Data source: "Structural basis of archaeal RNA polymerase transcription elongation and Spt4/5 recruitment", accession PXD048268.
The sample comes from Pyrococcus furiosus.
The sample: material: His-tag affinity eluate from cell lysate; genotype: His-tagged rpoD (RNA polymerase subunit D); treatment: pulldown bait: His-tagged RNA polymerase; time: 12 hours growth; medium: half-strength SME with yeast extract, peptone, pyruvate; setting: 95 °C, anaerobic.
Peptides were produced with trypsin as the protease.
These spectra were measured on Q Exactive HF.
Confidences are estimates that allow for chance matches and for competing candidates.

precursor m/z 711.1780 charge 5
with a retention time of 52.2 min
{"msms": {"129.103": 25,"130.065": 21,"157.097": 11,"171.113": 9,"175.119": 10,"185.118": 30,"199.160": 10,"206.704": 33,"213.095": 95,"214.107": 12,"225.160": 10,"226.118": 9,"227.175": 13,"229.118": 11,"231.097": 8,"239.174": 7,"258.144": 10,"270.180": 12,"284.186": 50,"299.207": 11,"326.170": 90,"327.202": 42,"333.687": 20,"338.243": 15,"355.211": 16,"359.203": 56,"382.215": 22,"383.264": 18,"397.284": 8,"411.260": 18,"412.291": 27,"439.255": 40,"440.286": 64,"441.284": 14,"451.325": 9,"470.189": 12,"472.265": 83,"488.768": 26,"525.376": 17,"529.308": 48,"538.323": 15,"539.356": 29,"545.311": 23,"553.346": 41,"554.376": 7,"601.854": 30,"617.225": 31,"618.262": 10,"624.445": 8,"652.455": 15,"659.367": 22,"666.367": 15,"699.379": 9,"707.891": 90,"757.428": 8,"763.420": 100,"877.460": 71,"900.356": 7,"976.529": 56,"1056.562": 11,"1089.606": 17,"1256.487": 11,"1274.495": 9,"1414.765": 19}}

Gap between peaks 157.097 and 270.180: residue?
The two peaks differ by 113.083; this matches leucine or isoleucine (L/I), residue mass 113.084.

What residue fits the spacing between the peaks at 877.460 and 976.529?
Measured gap 99.069 versus residue mass 99.068: a match to valine (V).

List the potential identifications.
GVIGLIVPQEDM[+15.9949]PWTESGIVPDLIVNPHGIPSR
Posterior probability: 98%

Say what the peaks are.
y1: 175.119
y3: 359.203
y5: 529.308
y6: 666.367
y6 2+: 333.687
y7: 763.420
y7 2+: 382.215
y8: 877.460
y9: 976.529
y9 2+: 488.768
y10: 1089.606
y10 2+: 545.311
y11 2+: 601.854
y12 2+: 659.367
y13 2+: 707.891
y13 3+: 472.265
y14 2+: 757.428
b2: 157.097
b3: 270.180
b4: 327.202
b5: 440.286
y13-NH3 2+: 699.379
a2: 129.103
a4: 299.207
a5: 412.291
int. IG: 171.113
int. PQ: 226.118
int. LI: 227.175
int. DL: 229.118
int. TE: 231.097
int. SGI: 258.144
int. PDL: 326.170
int. VIGL: 383.264
int. IGLI: 397.284
int. PDLI: 439.255
int. PQED: 470.189
int. PDLIV: 538.323
int. PQEDM[+15.9949]: 617.225

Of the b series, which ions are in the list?
b2, b3, b4 and b5.

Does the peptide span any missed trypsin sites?
Missed cleavages: none.

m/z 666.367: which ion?
m/z 666.367: y6, the last 6 residues (HGIPSR), charge 1+.

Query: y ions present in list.
y1, y3, y5, y6, y7, y8, y9, y10, y11, y12, y13 and y14.